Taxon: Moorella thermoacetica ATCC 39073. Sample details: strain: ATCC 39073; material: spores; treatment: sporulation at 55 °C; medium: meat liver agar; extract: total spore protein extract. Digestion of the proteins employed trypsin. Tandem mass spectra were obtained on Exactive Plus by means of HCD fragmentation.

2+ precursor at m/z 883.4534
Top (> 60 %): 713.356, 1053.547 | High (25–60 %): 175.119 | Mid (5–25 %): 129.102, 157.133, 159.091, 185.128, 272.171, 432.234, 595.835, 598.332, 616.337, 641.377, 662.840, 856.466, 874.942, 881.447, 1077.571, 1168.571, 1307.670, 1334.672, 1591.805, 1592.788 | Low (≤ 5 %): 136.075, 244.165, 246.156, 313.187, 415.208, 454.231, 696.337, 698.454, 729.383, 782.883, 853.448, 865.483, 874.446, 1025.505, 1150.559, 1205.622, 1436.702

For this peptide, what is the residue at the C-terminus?
The residue is arginine (R).

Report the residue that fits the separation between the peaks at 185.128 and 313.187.
The gap equals 128.059 and corresponds to glutamine (Q), which has a residue mass of 128.059.

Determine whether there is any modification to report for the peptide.
The answer is no.

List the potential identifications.
AIQERDPAPVQEWAR (confident)

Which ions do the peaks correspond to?
a(2) = 157.133, imm W = 159.091, y(1) = 175.119, b(2) = 185.128, y(2) = 246.156, b(3) = 313.187, y(3)-NH3 = 415.208, y(3) = 432.234, int PVQE = 454.231, b(5) = 598.332, y(11)++ = 662.840, b(6)-NH3 = 696.337, b(6) = 713.356, y(13)-NH3++ = 782.883, a(8) = 853.448, precursor-H2O++ = 874.446, precursor-NH3++ = 874.942, b(8) = 881.447, y(9) = 1053.547, b(10) = 1077.571, y(10)-H2O = 1150.559, y(10) = 1168.571, b(11) = 1205.622, b(12) = 1334.672, y(12)-NH3 = 1436.702

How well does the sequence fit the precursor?
The error is +0.9 ppm, given a calculated m/z of 883.4526.